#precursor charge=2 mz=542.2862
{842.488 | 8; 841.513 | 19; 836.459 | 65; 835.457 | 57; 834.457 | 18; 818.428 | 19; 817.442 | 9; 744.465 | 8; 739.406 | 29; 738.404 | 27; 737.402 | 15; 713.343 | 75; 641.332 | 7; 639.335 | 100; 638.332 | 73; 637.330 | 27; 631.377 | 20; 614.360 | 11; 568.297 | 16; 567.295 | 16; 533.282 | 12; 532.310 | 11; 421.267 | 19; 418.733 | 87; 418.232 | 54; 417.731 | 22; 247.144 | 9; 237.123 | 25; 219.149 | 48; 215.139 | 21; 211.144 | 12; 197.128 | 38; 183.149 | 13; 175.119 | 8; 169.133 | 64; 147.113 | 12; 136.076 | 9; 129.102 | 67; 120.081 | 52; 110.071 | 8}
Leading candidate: EIKPFYMR (90%)
Calculated mass: 1082.5583 Da; Precursor mass error: -0.4 ppm; Bond coverage: 2 of 7; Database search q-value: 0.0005; Protein match: Asparagine--tRNA ligase (asnS, B2UPZ1); Residues: 352-359; Precursor neutral mass: 1082.558 Da; Order taken from the database: E1-K3, P4-M7
Labelled peaks: 120.081 -> imm. F, 136.076 -> imm. Y, 175.119 -> y1, 215.139 -> a2, 533.282 -> parent-H2O++, 713.343 -> y5

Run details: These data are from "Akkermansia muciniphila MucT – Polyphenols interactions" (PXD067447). The sample was obtained from Akkermansia muciniphila ATCC BAA-835. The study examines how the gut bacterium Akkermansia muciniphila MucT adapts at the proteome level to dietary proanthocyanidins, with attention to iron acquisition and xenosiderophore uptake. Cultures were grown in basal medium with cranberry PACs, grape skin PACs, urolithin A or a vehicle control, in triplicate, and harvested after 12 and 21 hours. Conditions of this sample: strain: MucT (ATCC BAA-835); material: cells; medium: basal medium; treatment: vehicle control; time: 12 h. Peptides were produced with trypsin as the protease. The instrument was Orbitrap Exploris 480, and the fragmentation method was HCD.